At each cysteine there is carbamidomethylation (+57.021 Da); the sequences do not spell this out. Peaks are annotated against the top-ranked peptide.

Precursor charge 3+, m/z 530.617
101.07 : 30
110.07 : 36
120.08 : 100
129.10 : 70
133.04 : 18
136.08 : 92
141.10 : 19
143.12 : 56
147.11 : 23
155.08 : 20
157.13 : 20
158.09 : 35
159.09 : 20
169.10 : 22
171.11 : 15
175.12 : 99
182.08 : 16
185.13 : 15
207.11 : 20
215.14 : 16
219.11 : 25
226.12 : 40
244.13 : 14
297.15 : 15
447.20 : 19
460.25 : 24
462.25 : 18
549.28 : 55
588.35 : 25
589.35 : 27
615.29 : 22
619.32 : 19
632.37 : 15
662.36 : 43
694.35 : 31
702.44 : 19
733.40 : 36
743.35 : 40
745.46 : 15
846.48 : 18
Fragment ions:
175.12 → y1 +R
462.25 → y3 +WT
549.28 → y4 +S
662.36 → y5 +I
733.40 → y6 +A
846.48 → y7 +L
447.20 → b4
615.29 → b6 +PA
743.35 → b7 +Q
158.09 → y1-NH3
169.10 → b2-NH3
297.15 → int(PAQ)
101.07 → immonium Q
133.04 → immonium C(cam)
159.09 → immonium W
Rank 1: KGCTPAQLAISWTR picked at isotope +1
Conf.: very likely
Not ruled out: none in contention
Calculated monoisotopic mass: 1587.8191 Da
Explained intensity: 39%
Bond coverage: 8 of 13
Neutral mass: 1588.829 Da (M+1 peak)

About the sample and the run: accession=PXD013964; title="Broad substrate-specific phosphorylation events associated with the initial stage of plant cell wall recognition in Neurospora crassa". The sample was sourced from Neurospora crassa. Sample conditions: strain: FGSC 2489; genotype: wild type; medium: Vogel's salts, pre-grown on 2% sucrose; treatment: D-galacturonic acid + L-rhamnose; dose: 1 mM each; time: 2 minute. Protease for the digest: trypsin. Run on Q Exactive.